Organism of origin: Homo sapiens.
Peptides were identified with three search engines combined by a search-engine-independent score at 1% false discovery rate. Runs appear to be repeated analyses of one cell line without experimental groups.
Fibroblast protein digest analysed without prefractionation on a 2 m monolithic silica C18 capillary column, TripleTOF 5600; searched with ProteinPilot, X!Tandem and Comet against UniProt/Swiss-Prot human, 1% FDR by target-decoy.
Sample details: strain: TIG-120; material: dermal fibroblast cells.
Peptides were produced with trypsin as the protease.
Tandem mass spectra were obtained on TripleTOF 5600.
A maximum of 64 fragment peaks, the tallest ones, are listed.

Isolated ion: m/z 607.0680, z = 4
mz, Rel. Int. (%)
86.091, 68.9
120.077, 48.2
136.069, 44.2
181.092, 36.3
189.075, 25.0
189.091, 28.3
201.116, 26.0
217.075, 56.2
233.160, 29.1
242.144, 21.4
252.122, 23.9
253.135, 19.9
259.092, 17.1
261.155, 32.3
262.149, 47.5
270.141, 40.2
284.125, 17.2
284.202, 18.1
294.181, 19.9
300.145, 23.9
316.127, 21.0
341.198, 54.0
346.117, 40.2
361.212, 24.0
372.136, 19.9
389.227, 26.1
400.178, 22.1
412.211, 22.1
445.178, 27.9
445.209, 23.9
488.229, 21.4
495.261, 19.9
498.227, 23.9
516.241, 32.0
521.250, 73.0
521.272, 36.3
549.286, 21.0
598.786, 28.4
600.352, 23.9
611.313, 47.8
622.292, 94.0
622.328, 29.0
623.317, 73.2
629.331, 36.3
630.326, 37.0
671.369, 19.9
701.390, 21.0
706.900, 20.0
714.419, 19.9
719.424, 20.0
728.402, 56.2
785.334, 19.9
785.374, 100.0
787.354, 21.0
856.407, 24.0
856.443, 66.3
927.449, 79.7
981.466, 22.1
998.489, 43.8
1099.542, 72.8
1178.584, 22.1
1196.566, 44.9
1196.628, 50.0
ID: SEEVALVQLFLPTAAAYTC[Carbamidomethyl]VSR (probable)
Elemental formula: C108H173N27O34S
Calculated mass: 2424.2359 Da
Bonds covered: 10 of 21
From protein: V-type proton ATPase 116 kDa subunit a 3 (TCIRG1, Q13488)
Order not fixed by the main ion series: S1-Q8, L9-L11, C19-V20, S21-R22
Annotation: 262.149 y2; 521.250 y4; 622.292 y5; 785.374 y6; 856.407 y7; 927.449 y8; 998.489 y9; 1099.542 y10; 1196.566 y11; 598.786 y11++; 856.443 b8; 252.122 y4-H2O++; 1178.584 y11-H2O; 498.227 b5-H2O; 611.313 b6-H2O; 189.091 a2